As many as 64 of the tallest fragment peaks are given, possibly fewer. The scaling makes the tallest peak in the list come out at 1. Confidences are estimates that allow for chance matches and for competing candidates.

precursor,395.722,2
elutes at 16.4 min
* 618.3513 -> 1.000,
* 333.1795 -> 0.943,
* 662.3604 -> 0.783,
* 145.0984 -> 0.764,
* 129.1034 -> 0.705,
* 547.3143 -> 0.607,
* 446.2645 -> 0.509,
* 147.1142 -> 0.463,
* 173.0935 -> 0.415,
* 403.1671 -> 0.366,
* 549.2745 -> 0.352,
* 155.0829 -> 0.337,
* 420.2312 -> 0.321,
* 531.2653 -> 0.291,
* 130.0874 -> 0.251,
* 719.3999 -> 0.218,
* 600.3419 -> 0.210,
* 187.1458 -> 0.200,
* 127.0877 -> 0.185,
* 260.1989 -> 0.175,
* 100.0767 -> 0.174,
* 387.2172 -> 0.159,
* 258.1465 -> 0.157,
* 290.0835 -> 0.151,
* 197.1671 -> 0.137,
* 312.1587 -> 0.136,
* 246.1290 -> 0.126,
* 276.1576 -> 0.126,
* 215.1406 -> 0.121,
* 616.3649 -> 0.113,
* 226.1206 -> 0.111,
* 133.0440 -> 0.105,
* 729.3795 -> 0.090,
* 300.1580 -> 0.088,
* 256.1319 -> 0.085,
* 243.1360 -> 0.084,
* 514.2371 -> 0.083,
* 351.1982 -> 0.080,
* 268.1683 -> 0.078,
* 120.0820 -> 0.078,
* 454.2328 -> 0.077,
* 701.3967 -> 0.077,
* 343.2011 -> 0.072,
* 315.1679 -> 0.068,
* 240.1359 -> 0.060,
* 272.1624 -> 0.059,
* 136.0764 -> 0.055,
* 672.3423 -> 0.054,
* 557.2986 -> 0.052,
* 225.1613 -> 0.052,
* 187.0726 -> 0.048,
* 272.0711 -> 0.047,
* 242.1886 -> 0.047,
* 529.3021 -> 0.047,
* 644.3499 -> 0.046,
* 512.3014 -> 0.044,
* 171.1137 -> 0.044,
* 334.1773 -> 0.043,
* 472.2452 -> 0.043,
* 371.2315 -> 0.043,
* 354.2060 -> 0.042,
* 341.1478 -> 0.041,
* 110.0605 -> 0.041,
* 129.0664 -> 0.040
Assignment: ATATIGEK
Certainty: high, 99%
Bonds covered: 7 of 7 | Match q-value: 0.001
Explained peaks: 147.11 = y1, 276.16 = y2, 333.18 = y3, 446.26 = y4, 547.31 = y5, 618.35 = y6, 719.40 = y7, 173.09 = b2, 129.10 = y1-H2O, 130.09 = y1-NH3, 258.15 = y2-H2O, 315.17 = y3-H2O, 529.30 = y5-H2O, 600.34 = y6-H2O, 351.20 = y7-H2O²⁺, 155.08 = b2-H2O, 226.12 = b3-H2O, 145.10 = a2, 171.11 = IG internal, 187.07 = GE internal, 187.15 = TI-CO internal, 215.14 = TI internal, 272.16 = TIG internal, 300.16 = IGE internal, 343.20 = ATIG internal

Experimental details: Protein cleavage by trypsin. Instrument and fragmentation method: Orbitrap Fusion Lumos, HCD.